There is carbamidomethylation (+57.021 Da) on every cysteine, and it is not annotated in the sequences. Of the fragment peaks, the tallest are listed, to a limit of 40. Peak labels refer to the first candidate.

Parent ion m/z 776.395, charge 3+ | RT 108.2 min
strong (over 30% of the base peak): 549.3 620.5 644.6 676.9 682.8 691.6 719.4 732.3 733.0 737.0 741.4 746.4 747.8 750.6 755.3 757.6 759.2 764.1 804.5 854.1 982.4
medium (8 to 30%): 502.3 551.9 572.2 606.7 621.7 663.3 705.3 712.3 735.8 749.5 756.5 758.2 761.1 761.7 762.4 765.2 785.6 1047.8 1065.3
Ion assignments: 549.3 (y5+) | 620.5 (y6+ +A) | 691.6 (y7+ +A) | 854.1 (b16++) | 804.5 (y8+ or b7+)
Candidate sequences: {"VFQDKDAMLNAAFALAADISSK via the M+1 peak": "20%", "VFQ(+0.98)DKDAMLNAAFALAADISSK": "10%", "VFQDKDAMLN(+0.98)AAFALAADISSK": "10%", "anything else": "60%"}

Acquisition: The specimen is from Mus musculus. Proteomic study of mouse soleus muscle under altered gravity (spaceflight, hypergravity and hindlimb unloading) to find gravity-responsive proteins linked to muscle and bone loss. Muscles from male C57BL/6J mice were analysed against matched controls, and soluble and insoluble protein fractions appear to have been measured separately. The proteins underwent trypsin digestion. Peptides were fragmented with CID and the spectra were recorded on LTQ Orbitrap Elite. Low-resolution MS/MS; allow 0.5 m/z on fragment masses.